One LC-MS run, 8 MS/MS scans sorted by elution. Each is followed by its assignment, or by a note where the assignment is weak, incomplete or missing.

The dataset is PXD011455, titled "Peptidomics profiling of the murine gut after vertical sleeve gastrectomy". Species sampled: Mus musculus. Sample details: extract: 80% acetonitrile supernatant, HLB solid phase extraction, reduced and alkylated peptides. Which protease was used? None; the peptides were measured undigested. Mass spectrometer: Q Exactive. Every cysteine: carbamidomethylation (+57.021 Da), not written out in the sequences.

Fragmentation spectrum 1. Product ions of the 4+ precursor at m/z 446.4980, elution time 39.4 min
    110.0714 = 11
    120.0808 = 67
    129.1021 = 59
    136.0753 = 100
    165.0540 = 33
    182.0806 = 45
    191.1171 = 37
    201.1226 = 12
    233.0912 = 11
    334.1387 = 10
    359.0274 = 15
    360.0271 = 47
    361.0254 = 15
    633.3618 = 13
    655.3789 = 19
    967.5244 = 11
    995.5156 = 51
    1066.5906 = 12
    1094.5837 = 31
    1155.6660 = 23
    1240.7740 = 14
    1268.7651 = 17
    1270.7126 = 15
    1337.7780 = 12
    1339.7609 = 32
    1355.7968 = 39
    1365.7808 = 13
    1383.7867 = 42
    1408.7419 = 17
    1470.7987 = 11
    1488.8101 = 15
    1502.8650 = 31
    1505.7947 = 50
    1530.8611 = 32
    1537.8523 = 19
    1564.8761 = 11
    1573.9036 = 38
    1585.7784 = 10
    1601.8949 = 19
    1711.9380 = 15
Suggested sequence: AFDLKDEKKRGLSLY [strong]
Annotation: 120.0808 (imm. F); 136.0753 (imm. Y); 182.0806 (y1); 191.1171 (a2); 334.1387 (b3); 1470.7987 (b13-18); 1488.8101 (b13); 1564.8761 (y13); 1573.9036 (a14); 1601.8949 (b14); 1711.9380 (y14)

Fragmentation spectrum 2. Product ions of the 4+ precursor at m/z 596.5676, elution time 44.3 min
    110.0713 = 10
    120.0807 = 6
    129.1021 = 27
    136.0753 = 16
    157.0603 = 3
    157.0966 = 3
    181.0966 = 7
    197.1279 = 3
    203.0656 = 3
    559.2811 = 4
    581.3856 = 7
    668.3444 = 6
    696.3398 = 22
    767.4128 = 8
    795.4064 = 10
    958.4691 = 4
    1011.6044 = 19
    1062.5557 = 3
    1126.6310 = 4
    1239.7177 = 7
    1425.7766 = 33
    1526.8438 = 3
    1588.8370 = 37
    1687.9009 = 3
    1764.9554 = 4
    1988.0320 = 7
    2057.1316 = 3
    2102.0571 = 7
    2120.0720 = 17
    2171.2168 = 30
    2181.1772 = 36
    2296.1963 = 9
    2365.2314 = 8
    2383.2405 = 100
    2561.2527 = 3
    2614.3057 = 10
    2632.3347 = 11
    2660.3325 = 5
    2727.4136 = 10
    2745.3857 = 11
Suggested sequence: SDSLRHVYGELDLQIQRRPT [strong]
Annotation: 110.0713 (imm. H); 136.0753 (imm. Y); 203.0656 (b2); 559.2811 (b5); 668.3444 (a6); 696.3398 (b6); 767.4128 (a7); 795.4064 (b7); 958.4691 (b8); 1011.6044 (y8); 1126.6310 (y9); 1239.7177 (y10); 1425.7766 (y12); 1588.8370 (y13); 1687.9009 (y14); 2181.1772 (y18); 2296.1963 (y19); 2383.2405 (prec)

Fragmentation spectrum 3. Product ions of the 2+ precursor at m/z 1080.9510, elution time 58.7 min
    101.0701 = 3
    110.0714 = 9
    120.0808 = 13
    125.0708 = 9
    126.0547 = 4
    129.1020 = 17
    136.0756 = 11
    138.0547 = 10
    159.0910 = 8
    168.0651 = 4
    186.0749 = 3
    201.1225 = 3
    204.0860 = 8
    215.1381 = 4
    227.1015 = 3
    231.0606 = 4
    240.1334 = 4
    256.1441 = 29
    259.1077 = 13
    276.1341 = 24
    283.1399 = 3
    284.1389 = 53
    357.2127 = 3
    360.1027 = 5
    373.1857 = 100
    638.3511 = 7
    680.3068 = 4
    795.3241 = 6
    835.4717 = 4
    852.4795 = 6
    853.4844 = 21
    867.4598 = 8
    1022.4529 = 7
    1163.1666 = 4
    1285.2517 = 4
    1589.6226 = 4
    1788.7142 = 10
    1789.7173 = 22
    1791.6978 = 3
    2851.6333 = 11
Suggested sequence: KEVCYDNLGCFSDAEPWA [strong]
Annotation: 120.0808 (imm. F); 136.0756 (imm. Y); 159.0910 (imm. W); 227.1015 (internal-EP); 240.1334 (b2-18); 256.1441 (internal-PW-28); 276.1341 (y2); 284.1389 (internal-PW); 357.2127 (b3); 373.1857 (y3); 680.3068 (b5); 795.3241 (b6); 1022.4529 (b8); 1788.7142 (b15)

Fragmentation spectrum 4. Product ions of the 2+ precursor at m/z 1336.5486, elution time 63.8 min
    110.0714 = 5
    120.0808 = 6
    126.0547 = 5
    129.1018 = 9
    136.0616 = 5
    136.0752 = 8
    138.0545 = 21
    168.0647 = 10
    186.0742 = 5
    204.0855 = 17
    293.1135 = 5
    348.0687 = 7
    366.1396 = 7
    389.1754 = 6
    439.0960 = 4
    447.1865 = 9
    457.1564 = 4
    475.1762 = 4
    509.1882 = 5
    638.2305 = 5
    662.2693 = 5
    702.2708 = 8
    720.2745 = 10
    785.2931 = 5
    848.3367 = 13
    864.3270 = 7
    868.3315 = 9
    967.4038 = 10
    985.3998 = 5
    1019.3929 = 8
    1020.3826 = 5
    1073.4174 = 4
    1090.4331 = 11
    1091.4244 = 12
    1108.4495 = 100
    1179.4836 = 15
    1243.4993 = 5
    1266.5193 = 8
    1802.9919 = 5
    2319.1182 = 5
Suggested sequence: YETDEFTVEEYSAPFSDGSEQGNA [very strong]
Annotation: 120.0808 (imm. F); 136.0752 (imm. Y); 293.1135 (b2); 389.1754 (y4); 447.1865 (internal-PFSD); 509.1882 (b4); 638.2305 (b5); 662.2693 (y7); 785.2931 (b6); 864.3270 (y9); 868.3315 (b7-18); 967.4038 (b8-18); 985.3998 (b8); 1090.4331 (y11-18); 1091.4244 (y11-17); 1108.4495 (y11); 1179.4836 (y12); 1243.4993 (b10); 1266.5193 (y13)

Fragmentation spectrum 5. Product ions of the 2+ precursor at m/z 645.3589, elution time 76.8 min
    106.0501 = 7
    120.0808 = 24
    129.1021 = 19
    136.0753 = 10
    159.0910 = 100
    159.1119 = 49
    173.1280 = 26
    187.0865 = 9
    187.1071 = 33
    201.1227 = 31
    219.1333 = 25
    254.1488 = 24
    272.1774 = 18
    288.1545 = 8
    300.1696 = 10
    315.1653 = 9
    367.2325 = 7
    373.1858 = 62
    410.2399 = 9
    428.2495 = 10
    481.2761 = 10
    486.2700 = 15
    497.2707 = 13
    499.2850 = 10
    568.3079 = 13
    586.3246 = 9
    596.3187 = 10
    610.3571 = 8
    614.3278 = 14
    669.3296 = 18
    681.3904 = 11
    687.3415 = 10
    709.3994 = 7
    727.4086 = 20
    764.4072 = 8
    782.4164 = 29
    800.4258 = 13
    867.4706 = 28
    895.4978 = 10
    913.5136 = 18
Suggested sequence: SVWIGGSILASLS [very strong]
Annotation: 106.0501 (y1); 159.0910 (imm. W); 159.1119 (a2); 187.1071 (b2); 201.1227 (y2-18); 219.1333 (y2); 272.1774 (internal-WI-28); 288.1545 (y3-18); 300.1696 (internal-WI); 315.1653 (internal-IGGS); 373.1858 (b3); 486.2700 (b4); 669.3296 (b7-18); 687.3415 (b7); 782.4164 (b8-18); 800.4258 (b8); 895.4978 (b9-18); 913.5136 (b9)

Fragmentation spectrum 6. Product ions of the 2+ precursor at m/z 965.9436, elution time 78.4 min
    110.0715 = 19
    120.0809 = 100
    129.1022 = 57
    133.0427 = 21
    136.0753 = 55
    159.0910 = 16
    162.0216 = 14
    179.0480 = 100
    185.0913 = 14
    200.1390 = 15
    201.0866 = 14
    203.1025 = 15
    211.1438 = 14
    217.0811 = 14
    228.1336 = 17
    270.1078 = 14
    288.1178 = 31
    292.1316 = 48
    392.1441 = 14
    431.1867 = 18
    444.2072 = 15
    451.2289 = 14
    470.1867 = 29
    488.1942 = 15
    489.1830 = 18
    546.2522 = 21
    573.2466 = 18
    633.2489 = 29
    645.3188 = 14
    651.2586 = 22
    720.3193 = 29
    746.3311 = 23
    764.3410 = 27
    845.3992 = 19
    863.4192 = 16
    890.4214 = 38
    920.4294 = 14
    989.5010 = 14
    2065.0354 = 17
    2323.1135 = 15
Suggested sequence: EASEAYLVGLFEDTNLC [very strong]
Annotation: 120.0809 (imm. F); 133.0427 (imm. C(cam)); 136.0753 (imm. Y); 179.0480 (y1); 200.1390 (internal-NL-28); 201.0866 (b2); 217.0811 (internal-SE); 228.1336 (internal-NL); 270.1078 (b3-18); 288.1178 (b3); 292.1316 (y2); 392.1441 (internal-FED); 444.2072 (internal-DTNL); 470.1867 (b5-18); 488.1942 (b5); 633.2489 (b6-18); 651.2586 (b6); 746.3311 (b7-18); 764.3410 (b7); 845.3992 (b8-18); 863.4192 (b8); 920.4294 (b9)

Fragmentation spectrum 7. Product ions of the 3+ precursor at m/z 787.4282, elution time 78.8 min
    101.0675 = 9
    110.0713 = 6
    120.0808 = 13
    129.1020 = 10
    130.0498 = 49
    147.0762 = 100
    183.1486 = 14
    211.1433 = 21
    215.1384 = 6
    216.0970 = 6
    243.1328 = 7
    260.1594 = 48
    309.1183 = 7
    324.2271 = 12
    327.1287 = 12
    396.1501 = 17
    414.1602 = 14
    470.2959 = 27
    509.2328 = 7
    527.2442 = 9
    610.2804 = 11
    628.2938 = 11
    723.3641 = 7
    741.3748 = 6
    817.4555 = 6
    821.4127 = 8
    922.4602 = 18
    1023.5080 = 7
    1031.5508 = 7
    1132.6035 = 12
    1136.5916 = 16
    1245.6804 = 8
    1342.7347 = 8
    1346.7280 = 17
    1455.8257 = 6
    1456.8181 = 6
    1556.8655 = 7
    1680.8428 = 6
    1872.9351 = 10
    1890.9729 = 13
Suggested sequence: ESQSLTLTDVENLHLPLPLLQ [weak]
Annotation: 110.0713 (imm. H); 130.0498 (y1-17); 147.0762 (y1); 183.1486 (internal-LP-28); 211.1433 (internal-LP); 215.1384 (internal-LT); 216.0970 (internal-SQ); 243.1328 (y2-17); 260.1594 (y2); 324.2271 (internal-LPL); 327.1287 (b3-18); 414.1602 (b4-18); 470.2959 (y4); 527.2442 (b5-18); 628.2938 (b6-18); 741.3748 (b7-18); 1680.8428 (b15); 1890.9729 (b17)

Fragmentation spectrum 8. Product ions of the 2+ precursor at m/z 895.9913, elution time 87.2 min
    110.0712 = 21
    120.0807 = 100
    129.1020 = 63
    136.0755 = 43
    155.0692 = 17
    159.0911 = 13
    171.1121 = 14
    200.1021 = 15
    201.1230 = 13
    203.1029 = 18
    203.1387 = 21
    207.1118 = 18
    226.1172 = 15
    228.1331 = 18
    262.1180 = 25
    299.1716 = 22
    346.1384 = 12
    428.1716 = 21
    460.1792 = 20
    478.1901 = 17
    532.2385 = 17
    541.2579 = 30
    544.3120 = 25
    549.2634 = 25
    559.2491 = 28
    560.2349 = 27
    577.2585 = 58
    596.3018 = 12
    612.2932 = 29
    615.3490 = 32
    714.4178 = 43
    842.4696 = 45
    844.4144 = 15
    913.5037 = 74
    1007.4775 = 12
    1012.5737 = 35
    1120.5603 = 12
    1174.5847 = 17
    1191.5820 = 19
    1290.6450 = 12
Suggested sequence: ESFNVPGLYIAVQAVLA [strong]
Annotation: 120.0807 (imm. F); 136.0755 (imm. Y); 203.1387 (y2); 299.1716 (internal-AVQ); 346.1384 (b3-18); 460.1792 (b4-18); 478.1901 (b4); 544.3120 (internal-PGLYI); 549.2634 (a5); 559.2491 (b5-18); 560.2349 (b5-17); 577.2585 (b5); 615.3490 (internal-PGLYIA); 844.4144 (b8); 1007.4775 (b9); 1120.5603 (b10)